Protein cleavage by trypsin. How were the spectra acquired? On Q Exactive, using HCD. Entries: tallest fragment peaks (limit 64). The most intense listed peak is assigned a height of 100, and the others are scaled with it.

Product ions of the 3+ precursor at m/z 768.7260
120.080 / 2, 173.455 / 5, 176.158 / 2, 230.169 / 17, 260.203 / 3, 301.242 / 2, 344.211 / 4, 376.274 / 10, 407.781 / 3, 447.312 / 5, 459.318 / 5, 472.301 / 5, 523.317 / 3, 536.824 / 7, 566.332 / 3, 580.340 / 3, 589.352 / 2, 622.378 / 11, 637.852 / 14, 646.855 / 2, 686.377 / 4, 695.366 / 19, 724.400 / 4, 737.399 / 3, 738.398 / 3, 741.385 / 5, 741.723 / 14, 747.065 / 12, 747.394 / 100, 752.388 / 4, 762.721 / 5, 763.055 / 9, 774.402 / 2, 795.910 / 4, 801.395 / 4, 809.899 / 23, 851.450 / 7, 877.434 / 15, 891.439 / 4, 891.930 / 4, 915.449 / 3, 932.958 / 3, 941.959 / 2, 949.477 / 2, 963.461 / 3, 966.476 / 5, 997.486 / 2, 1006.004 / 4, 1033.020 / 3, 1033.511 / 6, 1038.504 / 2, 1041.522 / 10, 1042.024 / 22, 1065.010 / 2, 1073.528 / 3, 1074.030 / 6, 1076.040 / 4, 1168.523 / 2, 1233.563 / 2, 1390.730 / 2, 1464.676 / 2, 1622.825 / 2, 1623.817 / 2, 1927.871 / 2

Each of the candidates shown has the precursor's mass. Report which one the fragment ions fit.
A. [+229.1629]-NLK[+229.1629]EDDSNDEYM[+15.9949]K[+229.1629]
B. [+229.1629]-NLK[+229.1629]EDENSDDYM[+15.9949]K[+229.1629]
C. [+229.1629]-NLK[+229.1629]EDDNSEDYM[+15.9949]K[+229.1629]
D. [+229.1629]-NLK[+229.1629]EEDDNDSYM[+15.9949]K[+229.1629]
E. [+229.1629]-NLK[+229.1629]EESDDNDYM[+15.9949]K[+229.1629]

Which one? E, [+229.1629]-NLK[+229.1629]EESDDNDYM[+15.9949]K[+229.1629].

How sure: 0.99
Fragment annotation:
ion	m/z
y1	376.274
y2	523.317
y3	686.377
y4	801.395
y5	915.449
b1	344.211
b3²⁺	407.781
b4²⁺	472.301
b5²⁺	536.824
b6²⁺	580.340
b7²⁺	637.852
b8²⁺	695.366
b9²⁺	752.388
b10²⁺	809.899
b11²⁺	891.439
y3-CH4SO	622.378
y4-CH4SO	737.399
y5-CH4SO	851.450
y6-CH4SO	966.476
p-CH4SO³⁺	747.394
p-H2O³⁺	762.721
p-NH3³⁺	763.055
cleaved tag	230.169